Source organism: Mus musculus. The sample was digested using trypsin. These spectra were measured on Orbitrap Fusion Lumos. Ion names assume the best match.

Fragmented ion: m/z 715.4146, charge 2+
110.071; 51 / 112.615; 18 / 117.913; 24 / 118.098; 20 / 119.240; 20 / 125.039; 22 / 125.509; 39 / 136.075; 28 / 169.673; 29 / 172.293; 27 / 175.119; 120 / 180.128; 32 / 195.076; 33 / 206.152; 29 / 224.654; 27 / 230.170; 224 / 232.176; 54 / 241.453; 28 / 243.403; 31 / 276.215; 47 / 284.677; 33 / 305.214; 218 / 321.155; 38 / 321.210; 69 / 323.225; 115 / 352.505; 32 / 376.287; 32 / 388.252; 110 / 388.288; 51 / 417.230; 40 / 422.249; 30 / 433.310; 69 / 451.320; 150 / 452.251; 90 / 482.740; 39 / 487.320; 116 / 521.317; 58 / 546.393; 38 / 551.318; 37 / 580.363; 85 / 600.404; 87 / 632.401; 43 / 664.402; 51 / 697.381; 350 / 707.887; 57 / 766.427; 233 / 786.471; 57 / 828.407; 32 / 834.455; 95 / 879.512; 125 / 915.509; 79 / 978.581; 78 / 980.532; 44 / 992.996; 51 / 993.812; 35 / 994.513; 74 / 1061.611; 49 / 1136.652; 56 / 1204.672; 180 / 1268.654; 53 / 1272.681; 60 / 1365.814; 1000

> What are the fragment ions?
451.320,y1
580.363,y2
766.427,y4
879.512,y5
978.581,y6
452.251,b1
551.318,b2
664.402,b3
433.310,y1-H2O
487.320,b2-CH4SO
600.404,b3-CH4SO
786.471,b5-CH4SO
915.509,b6-CH4SO
305.214,cleaved tag

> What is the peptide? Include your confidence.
{"[+304.2071]-M[+15.9949]VIGEEK[+304.2071]": "strong, 95%"}

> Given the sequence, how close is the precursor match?
The computed m/z is 715.4145; the error is therefore +0.2 ppm.

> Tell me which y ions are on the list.
y1, y2, y4, y5 and y6.

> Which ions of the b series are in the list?
b1, b2 and b3.